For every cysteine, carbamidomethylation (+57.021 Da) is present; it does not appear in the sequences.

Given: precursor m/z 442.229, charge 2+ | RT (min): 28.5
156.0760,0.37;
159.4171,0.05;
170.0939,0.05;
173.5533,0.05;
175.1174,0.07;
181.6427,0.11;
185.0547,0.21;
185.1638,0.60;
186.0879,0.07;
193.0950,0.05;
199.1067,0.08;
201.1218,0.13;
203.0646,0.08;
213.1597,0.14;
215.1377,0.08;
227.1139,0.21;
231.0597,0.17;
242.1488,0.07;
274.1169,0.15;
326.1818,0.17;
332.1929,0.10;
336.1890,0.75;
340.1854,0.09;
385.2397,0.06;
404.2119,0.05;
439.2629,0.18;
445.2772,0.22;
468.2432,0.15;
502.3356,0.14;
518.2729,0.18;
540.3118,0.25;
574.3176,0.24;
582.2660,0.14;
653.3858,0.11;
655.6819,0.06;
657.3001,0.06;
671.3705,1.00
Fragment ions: 156.0760 = y1, 203.0646 = a2, 227.1139 = y2, 231.0597 = b2, 326.1818 = y3, 385.2397 = int TIVA, 439.2629 = y4, 540.3118 = y5, 653.3858 = y6
Interpretation: DDLTIVAH, almost certain
PTMs: none
Molecular formula: C38H62N10O14
Explained intensity: 24%
Cleavages seen: 6 of 7
Source protein: Heat shock protein homolog SSE1 (SSE1, P32589)
Residues: 531-538
Measured neutral mass: 882.443 Da

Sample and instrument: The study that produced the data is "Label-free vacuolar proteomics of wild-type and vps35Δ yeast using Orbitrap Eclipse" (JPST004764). The sample comes from Saccharomyces cerevisiae. Recorded for this sample: strain: BY4741; material: isolated vacuoles; genotype: wild type; time: stationary phase. Proteolytic enzyme: trypsin. Acquisition: HCD on Orbitrap Eclipse.